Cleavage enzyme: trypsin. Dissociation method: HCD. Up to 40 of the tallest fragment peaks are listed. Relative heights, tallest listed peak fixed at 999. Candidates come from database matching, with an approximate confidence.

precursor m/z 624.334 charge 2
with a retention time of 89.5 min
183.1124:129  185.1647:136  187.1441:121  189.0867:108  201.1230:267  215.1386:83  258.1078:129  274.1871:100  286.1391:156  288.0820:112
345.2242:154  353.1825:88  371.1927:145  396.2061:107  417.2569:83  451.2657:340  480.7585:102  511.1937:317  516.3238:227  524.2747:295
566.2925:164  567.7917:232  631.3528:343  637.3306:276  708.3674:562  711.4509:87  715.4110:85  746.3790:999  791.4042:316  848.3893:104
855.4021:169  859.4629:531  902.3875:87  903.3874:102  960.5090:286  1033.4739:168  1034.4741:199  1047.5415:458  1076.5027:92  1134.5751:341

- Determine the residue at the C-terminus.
  R, that is, arginine.

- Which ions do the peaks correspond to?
  y6	746.3790
y7	859.4629
y9	1047.5415
y5	631.3528
y10	1134.5751
y9^2	524.2747
y8	960.5090
b2	201.1230
y10^2	567.7917
y4	516.3238
b4-H2O	371.1927
b2-H2O	183.1124
int(TI-CO)	187.1441
int(ST)	189.0867
y8^2	480.7585
int(TI)	215.1386
y3	417.2569

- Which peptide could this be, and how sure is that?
  1. LSSTIDDVNKR - firm